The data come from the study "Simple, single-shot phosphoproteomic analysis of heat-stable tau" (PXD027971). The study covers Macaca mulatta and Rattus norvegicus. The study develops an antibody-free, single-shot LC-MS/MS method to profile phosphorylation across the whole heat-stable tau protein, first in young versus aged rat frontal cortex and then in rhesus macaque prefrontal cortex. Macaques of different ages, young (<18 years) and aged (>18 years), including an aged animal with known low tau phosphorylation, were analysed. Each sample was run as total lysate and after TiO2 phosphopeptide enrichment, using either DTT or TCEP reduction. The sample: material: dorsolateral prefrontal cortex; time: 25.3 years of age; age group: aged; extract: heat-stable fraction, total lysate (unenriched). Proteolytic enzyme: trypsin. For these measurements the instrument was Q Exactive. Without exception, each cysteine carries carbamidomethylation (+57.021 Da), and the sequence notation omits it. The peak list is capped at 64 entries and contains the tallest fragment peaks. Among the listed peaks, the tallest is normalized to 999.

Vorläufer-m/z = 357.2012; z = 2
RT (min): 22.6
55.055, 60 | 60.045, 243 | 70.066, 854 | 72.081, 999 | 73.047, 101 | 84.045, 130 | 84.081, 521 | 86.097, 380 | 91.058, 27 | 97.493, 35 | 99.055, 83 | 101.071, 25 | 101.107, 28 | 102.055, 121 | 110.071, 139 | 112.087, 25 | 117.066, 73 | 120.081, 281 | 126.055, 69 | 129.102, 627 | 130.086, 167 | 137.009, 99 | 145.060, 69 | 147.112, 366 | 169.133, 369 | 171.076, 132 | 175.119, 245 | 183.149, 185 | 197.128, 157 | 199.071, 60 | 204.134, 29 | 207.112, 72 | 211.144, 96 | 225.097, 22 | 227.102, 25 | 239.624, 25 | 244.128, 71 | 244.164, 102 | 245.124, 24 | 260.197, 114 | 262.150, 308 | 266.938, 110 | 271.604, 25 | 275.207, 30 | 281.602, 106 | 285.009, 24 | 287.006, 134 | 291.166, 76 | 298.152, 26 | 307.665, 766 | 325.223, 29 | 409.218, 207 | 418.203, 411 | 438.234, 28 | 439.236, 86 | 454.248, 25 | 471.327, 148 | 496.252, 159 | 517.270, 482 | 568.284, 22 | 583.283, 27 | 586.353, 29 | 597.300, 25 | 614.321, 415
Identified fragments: 175.12: y1 | 262.15: y2 | 517.27: y5 | 614.32: y6 | 307.67: y6^2 | 197.13: b2 | 245.12: y2-NH3 | 597.30: y6-NH3 | 169.13: a2 | 60.05: imm S | 70.07: imm P | 72.08: imm V | 112.09: imm R-NH3
Proposed peptide: VPAPSSR
P(correct): 80%
Precursor neutral mass: 712.388 Da